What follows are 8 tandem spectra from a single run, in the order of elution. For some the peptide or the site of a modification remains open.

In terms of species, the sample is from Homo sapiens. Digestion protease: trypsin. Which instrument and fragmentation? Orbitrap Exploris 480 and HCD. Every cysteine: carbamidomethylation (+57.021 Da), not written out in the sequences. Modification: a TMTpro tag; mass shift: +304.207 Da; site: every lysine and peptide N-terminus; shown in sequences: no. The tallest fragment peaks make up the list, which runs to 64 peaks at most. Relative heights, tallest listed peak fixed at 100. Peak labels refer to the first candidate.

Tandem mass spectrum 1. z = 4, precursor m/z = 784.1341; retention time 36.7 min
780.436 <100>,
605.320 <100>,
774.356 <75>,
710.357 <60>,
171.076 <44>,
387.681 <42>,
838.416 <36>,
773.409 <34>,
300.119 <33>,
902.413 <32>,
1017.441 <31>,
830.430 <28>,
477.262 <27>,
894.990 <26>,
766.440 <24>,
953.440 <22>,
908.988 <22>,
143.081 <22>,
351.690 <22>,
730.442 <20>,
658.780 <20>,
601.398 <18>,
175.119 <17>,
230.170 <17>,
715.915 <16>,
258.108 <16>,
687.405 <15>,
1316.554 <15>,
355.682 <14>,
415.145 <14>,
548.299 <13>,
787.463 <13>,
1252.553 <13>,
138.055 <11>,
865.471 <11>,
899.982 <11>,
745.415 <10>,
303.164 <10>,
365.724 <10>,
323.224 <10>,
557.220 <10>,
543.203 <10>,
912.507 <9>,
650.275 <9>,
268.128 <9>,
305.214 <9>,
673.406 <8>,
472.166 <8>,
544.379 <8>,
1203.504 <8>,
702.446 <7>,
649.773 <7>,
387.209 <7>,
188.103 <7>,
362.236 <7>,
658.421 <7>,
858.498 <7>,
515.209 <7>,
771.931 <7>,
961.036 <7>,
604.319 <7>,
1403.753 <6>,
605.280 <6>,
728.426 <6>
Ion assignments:
175.12,y(1)
258.11,internal-P[+15.9949]GS
300.12,internal-GEP[+15.9949]
305.21,tag ion
355.68,y(7)-CH4SO++
362.24,b(1)
387.68,y(7)++
477.26,b(2)
548.30,b(3)
557.22,internal-P[+15.9949]GSP[+15.9949]GE
605.32,b(4)
649.77,y(13)-NH3++
650.28,y(13)-NH3++ isotope
710.36,y(7)-CH4SO
745.42,a(6)
773.41,b(6)
774.36,y(7)
830.43,b(7)
838.42,y(9)-CH4SO
902.41,y(9)
Candidate: GDAGPAGP[+15.9949]KGEP[+15.9949]GSP[+15.9949]GENGAP[+15.9949]GQM[+15.9949]GPR
Conf.: 30%
Lower-ranked matches: something unlisted (70%)

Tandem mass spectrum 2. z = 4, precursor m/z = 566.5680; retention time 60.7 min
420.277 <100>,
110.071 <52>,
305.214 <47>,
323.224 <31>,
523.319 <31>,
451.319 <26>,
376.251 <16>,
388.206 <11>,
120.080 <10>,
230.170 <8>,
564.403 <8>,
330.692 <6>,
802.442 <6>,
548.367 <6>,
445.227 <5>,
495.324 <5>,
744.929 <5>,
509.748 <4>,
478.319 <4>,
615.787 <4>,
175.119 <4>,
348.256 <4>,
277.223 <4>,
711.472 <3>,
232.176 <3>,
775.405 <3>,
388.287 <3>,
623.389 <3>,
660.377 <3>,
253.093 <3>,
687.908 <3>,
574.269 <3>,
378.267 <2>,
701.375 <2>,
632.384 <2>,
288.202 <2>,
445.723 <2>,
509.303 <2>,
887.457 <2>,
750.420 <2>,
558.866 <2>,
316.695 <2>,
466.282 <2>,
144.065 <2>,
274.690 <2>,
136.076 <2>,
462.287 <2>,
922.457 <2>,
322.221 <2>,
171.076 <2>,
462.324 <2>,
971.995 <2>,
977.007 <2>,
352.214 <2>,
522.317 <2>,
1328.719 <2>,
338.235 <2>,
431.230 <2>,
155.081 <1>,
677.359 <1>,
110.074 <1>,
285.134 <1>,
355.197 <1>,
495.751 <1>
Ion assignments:
175.12,y(1)
305.21,tag ion
330.69,y(5)++
348.26,a(1)
376.25,b(1)
388.21,y(6)++
660.38,y(5)
775.41,y(6)
Candidate: AGLLGLLEEMRDERLSR with an M+1 precursor
Conf.: 35%
Lower-ranked matches: something unlisted (65%)

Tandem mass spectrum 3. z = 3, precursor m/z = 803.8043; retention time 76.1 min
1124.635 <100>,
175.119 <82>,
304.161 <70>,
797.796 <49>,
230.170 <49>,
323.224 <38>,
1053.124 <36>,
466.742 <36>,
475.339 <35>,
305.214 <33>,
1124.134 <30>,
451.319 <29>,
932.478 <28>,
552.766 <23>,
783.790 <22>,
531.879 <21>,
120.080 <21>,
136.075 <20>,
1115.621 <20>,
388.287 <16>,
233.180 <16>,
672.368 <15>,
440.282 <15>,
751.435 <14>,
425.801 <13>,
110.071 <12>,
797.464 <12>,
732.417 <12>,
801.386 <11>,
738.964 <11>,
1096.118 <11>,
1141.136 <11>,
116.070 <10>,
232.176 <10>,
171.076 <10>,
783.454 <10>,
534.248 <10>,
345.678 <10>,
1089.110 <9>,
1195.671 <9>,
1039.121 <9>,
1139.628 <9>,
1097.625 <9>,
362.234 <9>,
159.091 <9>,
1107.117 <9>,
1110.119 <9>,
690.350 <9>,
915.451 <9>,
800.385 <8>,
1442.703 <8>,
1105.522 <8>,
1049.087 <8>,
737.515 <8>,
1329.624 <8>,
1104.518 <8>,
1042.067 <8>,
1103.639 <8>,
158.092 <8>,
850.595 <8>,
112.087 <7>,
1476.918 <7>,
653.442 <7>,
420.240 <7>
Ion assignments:
112.09,immonium R-NH3
158.09,y(1)-NH3
175.12,y(1)
304.16,y(2)
305.21,tag ion
345.68,y(5)++
425.80,b(2)++
466.74,y(7)++
475.34,b(3)++
531.88,b(4)++
534.25,y(4)
552.77,y(9)++
690.35,y(5)
737.52,b(1)
738.96,b(8)++
797.46,prec-H2O+++
797.80,prec-NH3+++
801.39,y(6)-H2O
850.60,b(2)
915.45,y(7)-NH3
932.48,y(7)
1053.12,b(13)++
1104.52,y(9)
1105.52,y(9) isotope
1329.62,y(11)-NH3
1442.70,y(12)-NH3
1476.92,b(8)
Candidate: KLVIIEGDLERTEER with an M+1 precursor
Conf.: 99%
Lower-ranked matches: none in contention

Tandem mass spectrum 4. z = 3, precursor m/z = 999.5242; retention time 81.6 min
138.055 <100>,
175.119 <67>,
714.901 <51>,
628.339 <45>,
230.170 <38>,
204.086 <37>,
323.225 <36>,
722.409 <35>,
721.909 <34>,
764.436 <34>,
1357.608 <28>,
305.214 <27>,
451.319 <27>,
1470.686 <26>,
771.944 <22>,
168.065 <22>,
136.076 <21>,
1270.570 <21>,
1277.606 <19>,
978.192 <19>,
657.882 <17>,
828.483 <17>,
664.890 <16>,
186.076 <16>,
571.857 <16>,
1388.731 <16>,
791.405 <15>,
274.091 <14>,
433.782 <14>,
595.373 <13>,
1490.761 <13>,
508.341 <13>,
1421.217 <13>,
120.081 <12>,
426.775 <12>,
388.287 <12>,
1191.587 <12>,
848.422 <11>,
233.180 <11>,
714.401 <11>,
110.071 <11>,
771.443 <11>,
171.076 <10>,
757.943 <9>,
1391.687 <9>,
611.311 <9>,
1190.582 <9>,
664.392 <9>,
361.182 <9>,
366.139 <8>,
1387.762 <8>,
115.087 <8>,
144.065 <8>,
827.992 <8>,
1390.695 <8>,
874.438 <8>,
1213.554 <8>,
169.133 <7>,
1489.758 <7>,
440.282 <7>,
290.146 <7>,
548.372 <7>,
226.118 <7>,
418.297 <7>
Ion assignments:
136.08,immonium Y
175.12,y(1)
290.15,y(2)
305.21,tag ion
361.18,y(3)
426.78,b(2)++
611.31,y(6)-NH3
628.34,y(6)
791.41,y(7)
1213.55,y(11)
1270.57,y(12)
1357.61,y(13)
1470.69,y(14)
Candidate: KDLYANNVLSGGTTM[+31.9898]YPGIADR
Conf.: 85%
Lower-ranked matches: something unlisted (15%)

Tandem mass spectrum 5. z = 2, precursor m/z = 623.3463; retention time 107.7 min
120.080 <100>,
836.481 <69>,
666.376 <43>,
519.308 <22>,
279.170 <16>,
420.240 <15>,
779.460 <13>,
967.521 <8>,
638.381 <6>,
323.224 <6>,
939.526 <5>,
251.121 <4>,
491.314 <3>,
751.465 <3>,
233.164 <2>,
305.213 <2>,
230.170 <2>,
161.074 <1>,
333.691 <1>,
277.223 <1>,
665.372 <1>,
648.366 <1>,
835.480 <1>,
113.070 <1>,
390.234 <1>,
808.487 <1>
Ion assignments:
120.08,immonium F
279.17,y(2)
305.21,tag ion
420.24,b(1)
491.31,a(2)
519.31,b(2)
638.38,a(3)
648.37,b(3)-H2O
666.38,b(3)
751.47,a(4)
779.46,b(4)
808.49,a(5)
836.48,b(5)
939.53,a(6)
967.52,b(6)
Candidate: DVFLGMFL
Conf.: 99%
Lower-ranked matches: none in contention

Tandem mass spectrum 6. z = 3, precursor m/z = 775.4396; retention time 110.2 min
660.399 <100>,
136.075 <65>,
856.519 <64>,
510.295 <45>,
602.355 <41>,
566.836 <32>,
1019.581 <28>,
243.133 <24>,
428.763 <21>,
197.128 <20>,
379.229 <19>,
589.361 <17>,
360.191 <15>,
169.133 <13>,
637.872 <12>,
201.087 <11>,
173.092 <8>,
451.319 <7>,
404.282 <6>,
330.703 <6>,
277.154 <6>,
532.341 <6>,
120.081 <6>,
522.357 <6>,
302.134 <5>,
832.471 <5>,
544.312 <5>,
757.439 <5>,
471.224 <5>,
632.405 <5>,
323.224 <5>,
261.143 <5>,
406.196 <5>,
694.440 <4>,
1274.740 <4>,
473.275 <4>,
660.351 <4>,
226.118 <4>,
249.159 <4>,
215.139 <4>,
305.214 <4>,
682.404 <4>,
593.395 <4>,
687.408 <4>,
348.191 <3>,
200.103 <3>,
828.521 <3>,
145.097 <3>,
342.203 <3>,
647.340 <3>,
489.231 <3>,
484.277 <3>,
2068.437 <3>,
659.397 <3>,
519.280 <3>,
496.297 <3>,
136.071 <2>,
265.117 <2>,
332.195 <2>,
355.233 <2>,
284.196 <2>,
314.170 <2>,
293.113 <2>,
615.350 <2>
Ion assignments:
136.08,immonium Y
145.10,internal-TA-CO
169.13,internal-PV-CO
173.09,internal-TA
197.13,internal-PV
200.10,internal-AGA
201.09,internal-AE
215.14,internal-LT
226.12,internal-GAP
243.13,y(2)-H2O
249.16,internal-YL-CO
261.14,y(2)
265.12,internal-EY-CO
277.15,internal-YL
284.20,internal-AVL
293.11,internal-EY
302.13,internal-TAE
305.21,tag ion
314.17,y(3)-H2O
342.20,internal-VLE
348.19,internal-YLA
355.23,internal-LAAV
360.19,internal-PVY
404.28,b(1)
406.20,internal-LEY
473.28,internal-PVYL
519.28,internal-LEYL
532.34,b(3)
544.31,internal-PVYLA
589.36,b(4)
615.35,internal-PVYLAA
632.41,a(5)
660.40,b(5)
828.52,a(7)
856.52,b(7)
1019.58,b(8)
1274.74,b(11)
Candidate: VGAGAPVYLAAVLEYLTAEI
Conf.: 90%
Lower-ranked matches: none in contention

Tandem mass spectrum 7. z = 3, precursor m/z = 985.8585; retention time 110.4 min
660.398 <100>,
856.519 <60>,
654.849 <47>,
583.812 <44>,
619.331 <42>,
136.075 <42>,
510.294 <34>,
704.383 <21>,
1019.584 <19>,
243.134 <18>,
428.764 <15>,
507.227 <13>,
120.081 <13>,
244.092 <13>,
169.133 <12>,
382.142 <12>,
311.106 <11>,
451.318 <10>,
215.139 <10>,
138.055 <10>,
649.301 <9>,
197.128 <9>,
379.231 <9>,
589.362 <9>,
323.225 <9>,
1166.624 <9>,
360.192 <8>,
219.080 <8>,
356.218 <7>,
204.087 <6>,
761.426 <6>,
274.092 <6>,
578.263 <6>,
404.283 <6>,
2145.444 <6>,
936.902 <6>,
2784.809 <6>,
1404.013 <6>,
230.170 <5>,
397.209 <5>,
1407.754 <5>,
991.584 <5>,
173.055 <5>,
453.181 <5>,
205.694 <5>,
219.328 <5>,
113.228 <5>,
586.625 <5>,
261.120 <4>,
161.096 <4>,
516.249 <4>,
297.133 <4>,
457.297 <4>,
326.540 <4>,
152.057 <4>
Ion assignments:
136.08,immonium Y
173.06,y(2)-NH3
244.09,y(3)-NH3
261.12,y(3)
356.22,internal-EIL
360.19,internal-PVY
382.14,internal-YM[+15.9949]A
404.28,b(1)
453.18,internal-YM[+15.9949]AA
507.23,internal-PVYM[+15.9949]
578.26,internal-PVYM[+15.9949]A
589.36,b(4)
649.30,internal-PVYM[+15.9949]AA
660.40,b(5)
856.52,b(7)
991.58,a(8)
1019.58,b(8)
1166.62,b(9)
1407.75,b(12)
Candidate: VGAGAPVYM[+15.9949]AAVLEYLTAEILELAGN
Conf.: 90%
Lower-ranked matches: none in contention

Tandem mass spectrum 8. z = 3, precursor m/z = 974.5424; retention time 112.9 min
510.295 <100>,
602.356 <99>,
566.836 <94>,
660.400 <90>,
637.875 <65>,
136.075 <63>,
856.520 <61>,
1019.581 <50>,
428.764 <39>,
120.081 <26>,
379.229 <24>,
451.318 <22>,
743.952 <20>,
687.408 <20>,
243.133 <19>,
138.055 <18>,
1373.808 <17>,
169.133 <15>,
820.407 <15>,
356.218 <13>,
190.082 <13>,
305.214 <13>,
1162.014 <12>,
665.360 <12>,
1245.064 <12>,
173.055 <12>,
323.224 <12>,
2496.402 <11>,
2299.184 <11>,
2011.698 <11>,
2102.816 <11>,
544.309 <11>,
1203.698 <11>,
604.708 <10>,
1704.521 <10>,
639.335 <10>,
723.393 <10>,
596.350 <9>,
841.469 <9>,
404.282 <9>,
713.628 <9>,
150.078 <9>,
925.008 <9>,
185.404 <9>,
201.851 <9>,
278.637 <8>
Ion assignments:
136.08,immonium Y
173.06,y(2)-NH3
190.08,y(2)
305.21,tag ion
356.22,internal-EIL
404.28,b(1)
544.31,internal-PVYLA
660.40,b(5)
856.52,b(7)
1019.58,b(8)
1203.70,b(10)
1373.81,b(12)
Candidate: VGAGAPVYLAAVLEYLTAEILELAGN
Conf.: 90%
Lower-ranked matches: none in contention